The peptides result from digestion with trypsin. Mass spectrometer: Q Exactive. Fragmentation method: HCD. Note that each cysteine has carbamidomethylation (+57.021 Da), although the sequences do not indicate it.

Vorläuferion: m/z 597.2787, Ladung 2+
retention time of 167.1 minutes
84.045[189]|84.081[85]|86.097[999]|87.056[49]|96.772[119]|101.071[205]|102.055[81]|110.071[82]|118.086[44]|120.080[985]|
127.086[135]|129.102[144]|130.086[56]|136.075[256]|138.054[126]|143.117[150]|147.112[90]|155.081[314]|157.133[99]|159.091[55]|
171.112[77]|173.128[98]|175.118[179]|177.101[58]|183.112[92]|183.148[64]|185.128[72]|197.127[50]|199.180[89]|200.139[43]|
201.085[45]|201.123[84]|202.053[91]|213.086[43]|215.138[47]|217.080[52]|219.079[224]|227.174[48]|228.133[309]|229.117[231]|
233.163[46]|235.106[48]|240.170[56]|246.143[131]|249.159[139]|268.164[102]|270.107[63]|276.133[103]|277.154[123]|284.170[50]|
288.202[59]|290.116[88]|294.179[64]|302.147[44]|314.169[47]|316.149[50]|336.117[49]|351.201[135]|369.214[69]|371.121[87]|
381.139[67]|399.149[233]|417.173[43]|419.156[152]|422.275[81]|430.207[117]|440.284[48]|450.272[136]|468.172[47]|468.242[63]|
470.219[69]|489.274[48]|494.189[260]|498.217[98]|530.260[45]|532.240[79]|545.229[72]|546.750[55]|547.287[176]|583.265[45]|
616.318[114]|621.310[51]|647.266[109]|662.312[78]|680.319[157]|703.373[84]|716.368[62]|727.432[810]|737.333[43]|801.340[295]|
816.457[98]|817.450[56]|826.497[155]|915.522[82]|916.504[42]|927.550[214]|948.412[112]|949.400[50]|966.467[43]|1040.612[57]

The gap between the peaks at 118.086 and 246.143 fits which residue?
The gap comes to 128.057. The residue that fits is glutamine (Q), residue mass 128.059.

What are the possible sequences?
1. AM[Oxidation]AEIDPGFQV	99%

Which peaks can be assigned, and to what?
- imm(E-H2O), 84.045
- imm(L/I), 86.097
- imm(Q), 101.071
- imm(E), 102.055
- y1, 118.086
- imm(F), 120.080
- b2, 219.079
- y2-H2O, 228.133
- y2-NH3, 229.117
- y2, 246.143
- int. DPG, 270.107
- b3, 290.116
- int. PGF, 302.147
- int. AEI, 314.169
- int. DPGF, 417.173
- b4, 419.156
- int. PGFQ, 430.207
- b5-CH4SO, 468.242
- y5-NH3, 530.260
- b5, 532.240
- y5, 547.287
- b6-CH4SO, 583.265
- b6, 647.266
- y6, 662.312
- b7-CH4SO, 680.319
- b8, 801.340
- b9, 948.412
Probably mixed in: GPLTVPLEQLK [z=2] - y1 147.112, b2 155.081, b3 268.164, b4 369.214, y6 727.432, y7 826.497, y8 927.550